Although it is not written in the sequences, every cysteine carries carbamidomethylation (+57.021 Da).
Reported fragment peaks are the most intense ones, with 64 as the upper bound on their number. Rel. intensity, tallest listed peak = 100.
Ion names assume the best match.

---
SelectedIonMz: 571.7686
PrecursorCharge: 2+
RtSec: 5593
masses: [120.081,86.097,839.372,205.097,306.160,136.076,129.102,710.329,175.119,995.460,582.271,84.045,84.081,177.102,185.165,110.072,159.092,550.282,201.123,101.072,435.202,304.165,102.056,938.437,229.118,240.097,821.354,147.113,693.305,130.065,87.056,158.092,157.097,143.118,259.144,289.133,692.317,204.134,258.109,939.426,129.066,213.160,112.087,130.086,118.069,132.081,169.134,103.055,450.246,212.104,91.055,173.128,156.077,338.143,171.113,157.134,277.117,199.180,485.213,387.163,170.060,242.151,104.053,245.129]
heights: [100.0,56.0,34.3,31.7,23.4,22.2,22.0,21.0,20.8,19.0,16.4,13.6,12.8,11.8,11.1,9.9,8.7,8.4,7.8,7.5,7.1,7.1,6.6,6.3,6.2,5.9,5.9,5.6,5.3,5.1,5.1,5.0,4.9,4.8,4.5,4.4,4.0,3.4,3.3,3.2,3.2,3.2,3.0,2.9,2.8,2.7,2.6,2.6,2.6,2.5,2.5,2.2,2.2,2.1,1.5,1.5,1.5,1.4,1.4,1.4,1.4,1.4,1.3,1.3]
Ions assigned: immonium E-H2O (84.045), immonium Q (101.072), immonium E (102.056), immonium M (104.053), immonium R-NH3 (112.087), immonium F (120.081), int(GV-CO) (129.102), int(GV) (157.097), y1-NH3 (158.092), y1 (175.119), a2 (177.102), int(VE-CO) (201.123), b2 (205.097), int(VE) (229.118), int(EQ-H2O) (240.097), int(EQ) (258.109), int(FE) (277.117), y2-NH3 (289.133), b3 (304.165), y2 (306.160), y3 (435.202), y4 (582.271), y5-H2O (692.317), y5-NH3 (693.305), y5 (710.329), y6-H2O (821.354), y6 (839.372), y7 (938.437), y8 (995.460)
Proposed peptides:
* FGVEQFEMR, confident, 99%
PTMs: none
Elemental formula: C51H75N13O15S
Monoisotopic mass: 1141.5226 Da
Explained intensity: 66%
Order not fixed by the main ion series: none

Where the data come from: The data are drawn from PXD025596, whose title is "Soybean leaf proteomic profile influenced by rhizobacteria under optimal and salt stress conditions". Organism of origin: Glycine max. Protein cleavage by trypsin. The data come from Q Exactive HF.